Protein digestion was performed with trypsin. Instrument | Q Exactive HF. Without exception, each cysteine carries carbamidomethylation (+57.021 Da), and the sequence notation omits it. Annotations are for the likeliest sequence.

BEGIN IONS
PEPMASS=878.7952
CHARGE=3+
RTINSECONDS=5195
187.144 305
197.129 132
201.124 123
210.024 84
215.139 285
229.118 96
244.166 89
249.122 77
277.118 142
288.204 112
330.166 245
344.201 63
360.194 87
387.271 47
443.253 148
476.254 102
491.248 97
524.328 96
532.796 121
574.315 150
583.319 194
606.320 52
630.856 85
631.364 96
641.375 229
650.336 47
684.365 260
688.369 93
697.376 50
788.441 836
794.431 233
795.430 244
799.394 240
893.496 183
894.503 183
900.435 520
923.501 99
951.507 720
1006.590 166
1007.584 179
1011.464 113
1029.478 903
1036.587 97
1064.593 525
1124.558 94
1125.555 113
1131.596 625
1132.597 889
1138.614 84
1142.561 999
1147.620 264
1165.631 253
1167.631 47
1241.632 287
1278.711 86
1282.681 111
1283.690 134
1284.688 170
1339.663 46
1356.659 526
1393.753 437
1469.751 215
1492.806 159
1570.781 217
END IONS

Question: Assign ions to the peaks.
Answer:
m/z 288.204: y(2) +LR
m/z 387.271: y(3) +V
m/z 524.328: y(4) +H
m/z 684.365: y(5) +C
m/z 799.394: y(6) +D
m/z 900.435: y(7) +T
m/z 1029.478: y(8) +E
m/z 1142.561: y(9) +L
m/z 1241.632: y(10) +V
m/z 1356.659: y(11) +D
m/z 1469.751: y(12) +L
m/z 1570.781: y(13) +T
m/z 641.375: b(7)
m/z 788.441: b(8) +F
m/z 951.507: b(9) +Y
m/z 476.254: b(9)++
m/z 1064.593: b(10) +L
m/z 532.796: b(10)++
m/z 1165.631: b(11) +T
m/z 583.319: b(11)++
m/z 1278.711: b(12) +L
m/z 1393.753: b(13) +D
m/z 697.376: b(13)++
m/z 1492.806: b(14) +V
m/z 1124.558: b(20)++
m/z 1011.464: y(8)-H2O
m/z 1125.555: y(9)-NH3
m/z 1147.620: b(11)-H2O
m/z 574.315: b(11)-H2O++
m/z 630.856: b(12)-H2O++
m/z 688.369: b(13)-H2O++
m/z 187.144: internal LT-CO
m/z 197.129: internal LT-H2O
m/z 201.124: internal SL
m/z 215.139: internal LT
m/z 229.118: internal LD
m/z 330.166: internal TLD
m/z 443.253: internal LTLD
m/z 631.364: b(12)-H2O++ 13C

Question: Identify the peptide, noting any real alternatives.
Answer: RGGLGSLFYLTLDVLETDCHVLR
Confidence: confident